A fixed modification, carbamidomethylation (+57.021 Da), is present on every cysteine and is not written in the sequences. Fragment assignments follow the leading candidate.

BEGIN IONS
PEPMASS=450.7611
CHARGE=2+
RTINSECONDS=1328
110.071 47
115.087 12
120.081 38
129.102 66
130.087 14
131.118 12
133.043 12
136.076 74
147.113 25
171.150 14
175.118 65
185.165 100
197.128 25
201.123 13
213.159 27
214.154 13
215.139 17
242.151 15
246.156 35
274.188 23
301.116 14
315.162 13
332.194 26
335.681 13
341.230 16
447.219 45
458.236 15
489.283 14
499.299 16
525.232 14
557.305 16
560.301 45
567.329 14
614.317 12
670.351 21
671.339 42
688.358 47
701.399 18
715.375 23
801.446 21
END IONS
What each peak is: y1 +K (147.113), y3 +NA (332.194), y4 +D (447.219), y5 +I (560.301), y6 +Q (688.358), y7 +L (801.446), b2 +VL (213.159), y1-H2O (129.102), y1-NH3 (130.087), y2-NH3 (201.123), y3-NH3 (315.162), y6-H2O (670.351), y6-NH3 (671.339), y6-H2O 2+ (335.681), a2 (185.165), internal LQ-CO (214.154), internal LQ (242.151), internal DNA (301.116)
Candidates, best first: {"VLQIDNAK": "almost certain"}
Elemental formula: C39H69N11O13; Precursor mass error: +0.0 ppm; Intensity explained: 51%; Bond coverage: 6 of 7; Specificity: one end was not made by the enzyme; Stretches of unproven order: N6-A7

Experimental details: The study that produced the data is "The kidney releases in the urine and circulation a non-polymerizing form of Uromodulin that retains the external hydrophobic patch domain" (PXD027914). In terms of species, the sample is from Homo sapiens. Cleavage enzyme: trypsin. Fragmentation method: HCD.